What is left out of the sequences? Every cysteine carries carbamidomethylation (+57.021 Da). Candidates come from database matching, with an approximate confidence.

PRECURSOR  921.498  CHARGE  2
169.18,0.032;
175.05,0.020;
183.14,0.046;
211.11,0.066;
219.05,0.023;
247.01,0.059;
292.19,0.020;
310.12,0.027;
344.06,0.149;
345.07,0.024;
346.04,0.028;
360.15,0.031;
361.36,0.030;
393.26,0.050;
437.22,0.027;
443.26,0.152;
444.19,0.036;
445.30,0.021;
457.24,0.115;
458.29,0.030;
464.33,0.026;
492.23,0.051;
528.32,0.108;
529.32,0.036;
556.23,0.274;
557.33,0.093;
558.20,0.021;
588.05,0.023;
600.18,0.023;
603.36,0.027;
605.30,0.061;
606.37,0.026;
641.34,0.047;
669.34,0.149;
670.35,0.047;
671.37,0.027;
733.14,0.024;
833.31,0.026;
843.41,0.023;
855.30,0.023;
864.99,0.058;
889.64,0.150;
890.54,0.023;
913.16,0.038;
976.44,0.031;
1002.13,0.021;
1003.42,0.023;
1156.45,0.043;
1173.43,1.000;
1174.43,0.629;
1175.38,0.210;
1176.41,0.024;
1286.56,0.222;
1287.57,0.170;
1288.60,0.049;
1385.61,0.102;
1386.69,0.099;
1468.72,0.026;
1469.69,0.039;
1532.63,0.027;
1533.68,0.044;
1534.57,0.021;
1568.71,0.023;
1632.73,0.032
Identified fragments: 175.05 y1 +R | 603.36 y5 | 1173.43 y10 | 1286.56 y11 +I | 1385.61 y12 +V | 1532.63 y13 +M[+15.9949] | 864.99 y15 2+ +PV | 211.11 b2 +IP | 310.12 b3 +V | 457.24 b4 +M[+15.9949] | 556.23 b5 +V | 669.34 b6 +I | 843.41 y7-H2O | 1156.45 y10-NH3 | 292.19 b3-H2O | 183.14 a2 | 528.32 a5 | 641.34 a6 | 458.29 b4 13C | 557.33 b5 13C | 670.35 b6 13C | 1174.43 y10 13C | 1287.57 y11 13C | 1386.69 y12 13C
Top hit: IPVM[+15.9949]VIPTNEELMIAR
Probability: 99%
Other possibilities: n/a
Molecular formula: C81H140N20O24S2 | Explained intensity: 66% | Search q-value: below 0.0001 | Protein: Acetate kinase (ackA, D6GU68) | Residues: 375-390 | Taxon: Filifactor alocis | Residues the ladder does not order: P7-E11, L12-A15

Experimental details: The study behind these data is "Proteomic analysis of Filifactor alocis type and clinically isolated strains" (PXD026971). Biological source: Filifactor alocis. The sample: material: cells; medium: fastidious anaerobe agar; time: 3 days; extract: tryptic digest (PreOmics iST). The digesting enzyme was trypsin. Spectra were recorded on Orbitrap Fusion using HCD fragmentation. Low-resolution MS/MS; allow 0.5 m/z on fragment masses.